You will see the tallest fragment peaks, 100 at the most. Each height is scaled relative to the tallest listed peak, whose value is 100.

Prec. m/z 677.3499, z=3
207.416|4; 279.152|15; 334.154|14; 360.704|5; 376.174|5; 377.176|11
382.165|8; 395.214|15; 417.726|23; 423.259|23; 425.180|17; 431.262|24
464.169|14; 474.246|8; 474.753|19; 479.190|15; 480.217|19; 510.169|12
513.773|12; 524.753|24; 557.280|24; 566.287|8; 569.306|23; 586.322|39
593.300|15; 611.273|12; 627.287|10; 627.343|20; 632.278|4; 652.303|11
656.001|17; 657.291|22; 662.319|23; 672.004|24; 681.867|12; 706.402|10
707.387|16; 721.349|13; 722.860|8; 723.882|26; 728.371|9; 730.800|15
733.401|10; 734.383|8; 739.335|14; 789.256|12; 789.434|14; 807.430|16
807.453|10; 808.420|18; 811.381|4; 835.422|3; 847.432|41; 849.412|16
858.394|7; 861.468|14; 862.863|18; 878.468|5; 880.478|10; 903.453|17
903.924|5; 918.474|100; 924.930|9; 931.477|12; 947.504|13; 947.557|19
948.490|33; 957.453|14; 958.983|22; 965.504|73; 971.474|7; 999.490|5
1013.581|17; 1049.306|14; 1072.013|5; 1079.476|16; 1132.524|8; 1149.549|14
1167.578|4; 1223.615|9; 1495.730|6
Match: IIAGHDVTASFANFYLYK, very high
PTMs: none | Precursor mass error: -1.5 ppm | Matched intensity: 37% | Backbone bonds with an ion: 10 of 17 | Protein's organism: Flavobacterium johnsoniae | Order taken from the database: I2-V7, L16-K18
Ions assigned:
b8-H2O^2+ 395.214
y3 423.259
internal-NFY 425.180
b10-H2O^2+ 474.246
y8-NH3^2+ 524.753
y4-NH3 569.306
y4 586.322
b7 706.402
b14^2+ 722.860
y5 733.401
b8-H2O 789.434
b8 807.430
y6 847.432
y15-NH3^2+ 858.394
b9 878.468
y7 918.474
b10-H2O 947.504
y17^2+ 958.983
b10 965.504
y10 1223.615

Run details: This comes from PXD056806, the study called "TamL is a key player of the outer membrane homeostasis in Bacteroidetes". Origin (species): Flavobacterium johnsoniae. Sample conditions: medium: CYE medium. Cleaved with trypsin. The instrument in this experiment was timsTOF Pro.